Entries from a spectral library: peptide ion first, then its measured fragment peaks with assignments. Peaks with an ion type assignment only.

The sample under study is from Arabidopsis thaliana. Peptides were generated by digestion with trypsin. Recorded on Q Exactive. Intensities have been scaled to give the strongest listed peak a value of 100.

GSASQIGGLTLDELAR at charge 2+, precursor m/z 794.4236
488.290 4 y(4)
526.270 3 b(6)-H2O
603.314 3 y(5)
716.397 3 y(6)
817.448 11 y(7)
930.529 4 y(8)
987.551 15 y(9)
1044.573 100 y(10)
1157.659 49 y(11)
Estimated probability: 0.99

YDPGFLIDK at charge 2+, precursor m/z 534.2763
395.231 100 y(7)²⁺
488.312 9 y(4)
635.388 9 y(5)
643.348 13 internal-PGFLID
692.406 31 y(6)
789.457 70 y(7)
Estimated probability: 0.99

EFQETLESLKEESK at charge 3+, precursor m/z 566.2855
475.256 19 y(8)²⁺
531.785 52 y(9)²⁺
582.317 64 y(10)²⁺
620.328 26 y(5)
637.836 50 y(11)-H2O²⁺
646.838 53 y(11)²⁺
702.355 100 y(12)-NH3²⁺
710.868 25 y(12)²⁺
820.446 62 y(7)
949.488 71 y(8)
Estimated probability: 0.99

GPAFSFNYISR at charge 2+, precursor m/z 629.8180
652.345 13 y(5)
799.415 27 y(6)
886.445 100 y(7)
1033.517 71 y(8)
1104.552 54 y(9)
Estimated probability: 0.99